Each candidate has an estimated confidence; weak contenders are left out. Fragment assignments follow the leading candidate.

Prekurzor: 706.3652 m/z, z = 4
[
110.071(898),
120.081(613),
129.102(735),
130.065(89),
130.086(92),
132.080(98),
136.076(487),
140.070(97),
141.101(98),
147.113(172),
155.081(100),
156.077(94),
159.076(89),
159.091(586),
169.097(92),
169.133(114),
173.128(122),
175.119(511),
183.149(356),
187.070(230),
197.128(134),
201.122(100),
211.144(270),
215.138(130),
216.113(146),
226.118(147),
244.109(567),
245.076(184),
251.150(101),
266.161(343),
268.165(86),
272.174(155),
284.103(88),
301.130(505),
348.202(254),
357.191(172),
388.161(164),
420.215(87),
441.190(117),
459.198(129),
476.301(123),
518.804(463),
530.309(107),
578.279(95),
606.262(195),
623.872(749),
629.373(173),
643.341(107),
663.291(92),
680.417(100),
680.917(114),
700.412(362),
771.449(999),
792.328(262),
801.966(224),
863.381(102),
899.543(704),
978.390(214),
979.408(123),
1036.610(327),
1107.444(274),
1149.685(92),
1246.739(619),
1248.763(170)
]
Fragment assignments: 771.449 -> y7; 110.071 -> imm H; 623.872 -> y11++; 899.543 -> y8; 1246.739 -> y11; 120.081 -> imm F; 159.091 -> imm W; 244.109 -> GW internal; 175.119 -> y1; 301.130 -> b2; 136.076 -> imm Y; 518.804 -> y9++; 700.412 -> y6; 183.149 -> IP-CO internal; 266.161 -> HK internal; 1036.610 -> y9; 1107.444 -> b10; 211.144 -> IP internal; 792.328 -> b7; 348.202 -> PLH internal; 187.070 -> GE internal; 801.966 -> y14++; 978.390 -> b9; 606.262 -> b5; 245.076 -> DE internal; 629.373 -> y5; 357.191 -> IGW internal; 388.161 -> b3; 216.113 -> GW-CO internal; 459.198 -> b4; 476.301 -> PLHK internal; 441.190 -> b4-H2O; 680.917 -> y12++ isotope; 530.309 -> y4; 251.150 -> LH internal; 680.417 -> y12++; 663.291 -> b6; 1149.685 -> y10; 159.076 -> SA internal
ID: YHSAFGEADEIGWIPLHKAAVQLNR
How sure: confident
Alternative assignments: none close
Mods: none
Formula: C129H192N36O36
Bond coverage: 19 of 24
Observed mass: 2821.432 Da

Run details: MS2 fragmentation method: HCD. The peptides are synthetic standards.